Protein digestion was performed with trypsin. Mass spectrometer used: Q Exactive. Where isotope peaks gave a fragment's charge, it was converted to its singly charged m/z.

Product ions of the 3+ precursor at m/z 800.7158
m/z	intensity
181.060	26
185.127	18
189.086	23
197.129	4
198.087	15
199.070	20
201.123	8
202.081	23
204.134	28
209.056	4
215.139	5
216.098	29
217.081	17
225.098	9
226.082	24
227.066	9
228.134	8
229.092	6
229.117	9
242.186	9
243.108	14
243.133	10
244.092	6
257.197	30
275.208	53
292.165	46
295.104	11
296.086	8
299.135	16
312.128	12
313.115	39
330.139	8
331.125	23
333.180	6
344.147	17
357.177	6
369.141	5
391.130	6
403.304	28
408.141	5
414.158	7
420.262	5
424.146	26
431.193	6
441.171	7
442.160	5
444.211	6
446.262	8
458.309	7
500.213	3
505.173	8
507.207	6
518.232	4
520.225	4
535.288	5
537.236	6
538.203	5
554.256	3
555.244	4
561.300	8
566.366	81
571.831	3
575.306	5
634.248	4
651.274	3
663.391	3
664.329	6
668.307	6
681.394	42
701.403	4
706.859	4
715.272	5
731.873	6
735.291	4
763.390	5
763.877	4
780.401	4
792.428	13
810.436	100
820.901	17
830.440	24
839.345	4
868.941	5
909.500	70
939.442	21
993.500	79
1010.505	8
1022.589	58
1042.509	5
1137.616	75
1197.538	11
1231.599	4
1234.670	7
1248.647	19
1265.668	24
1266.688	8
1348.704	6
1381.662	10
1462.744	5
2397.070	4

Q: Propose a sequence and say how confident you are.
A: TSQNSELNNM(+15.99)QDLVEDYKKK
Match probability: 0.99

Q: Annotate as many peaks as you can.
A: y2 = 275.208, y3 = 403.304, y4 = 566.366, y5 = 681.394, y6 = 810.436, y7 = 909.500, y8 = 1022.589, y9 = 1137.616, y10 = 1265.668, y11++ = 706.859, y12++ = 763.877, y13++ = 820.901, y17++ = 1042.509, b2 = 189.086, b4 = 431.193, y2-H2O = 257.197, y5-H2O = 663.391, y6-H2O = 792.428, y10-NH3 = 1248.647, y11-CH4SO = 1348.704, y14-NH3++ = 868.941, y17-CH4SO++ = 1010.505, b3-H2O = 299.135, b4-NH3 = 414.158, b5-H2O = 500.213, SQ-H2O internal = 198.087, SE-H2O internal = 199.070, DL-CO internal = 201.123, NS internal = 202.081, EL-CO internal = 215.139, SQ internal = 216.098, SE internal = 217.081, LN internal = 228.134, NN internal = 229.092, DL internal = 229.117, QN internal = 243.108, EL internal = 243.133, QD internal = 244.092, YK internal = 292.165, SQN-H2O internal = 312.128, NSE-H2O internal = 313.115, SQN internal = 330.139, NSE internal = 331.125, VED internal = 344.147, ELN internal = 357.177, M(+15.99)QD internal = 391.130, EDY internal = 408.141, YKK internal = 420.262, NSEL internal = 444.211, NM(+15.99)QD internal = 505.173, VEDY internal = 507.207, DYKK internal = 535.288

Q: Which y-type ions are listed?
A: y2, y3, y4, y5, y6, y7, y8, y9, y10, y11, y12, y13 and y17.

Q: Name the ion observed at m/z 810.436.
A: That peak, m/z 810.436, is y6: the last 6 residues (EDYKKK), charge 1+.

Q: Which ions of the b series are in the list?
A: b2 and b4.

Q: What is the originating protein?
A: Keratin, type II cytoskeletal 2 epidermal (KRT2, P35908), residues 248 to 267.